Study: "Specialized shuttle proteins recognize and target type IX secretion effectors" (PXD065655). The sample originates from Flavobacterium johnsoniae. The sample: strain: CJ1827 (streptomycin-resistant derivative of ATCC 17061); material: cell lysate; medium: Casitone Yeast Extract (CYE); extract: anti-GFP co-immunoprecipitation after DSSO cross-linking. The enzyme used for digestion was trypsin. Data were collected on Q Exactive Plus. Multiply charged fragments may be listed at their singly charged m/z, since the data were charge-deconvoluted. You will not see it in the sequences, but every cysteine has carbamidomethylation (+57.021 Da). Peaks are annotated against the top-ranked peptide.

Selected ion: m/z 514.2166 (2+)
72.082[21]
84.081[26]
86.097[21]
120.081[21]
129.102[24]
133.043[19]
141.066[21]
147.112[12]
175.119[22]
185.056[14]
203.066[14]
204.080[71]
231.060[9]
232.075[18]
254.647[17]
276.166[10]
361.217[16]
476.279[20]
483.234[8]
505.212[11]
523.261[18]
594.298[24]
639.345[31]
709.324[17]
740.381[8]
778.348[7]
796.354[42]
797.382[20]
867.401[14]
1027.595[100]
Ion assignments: 175.119 -> y1+, 523.261 -> y4+, 594.298 -> y5+, 709.324 -> y6+, 796.354 -> y7+, 867.401 -> y8+, 232.075 -> b2+, 778.348 -> y7-H2O+, 133.043 -> a1+, 204.080 -> a2+, 505.212 -> parent-H2O++, 185.056 -> int SD-H2O, 203.066 -> int SD, 120.081 -> Imm-F
Candidate sequences:
1. CASDASFNR - firm, 99%
Theoretical neutral mass: 1026.4189 Da | Mass error: -0.2 ppm | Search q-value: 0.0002 | Stretches of unproven order: S6-N8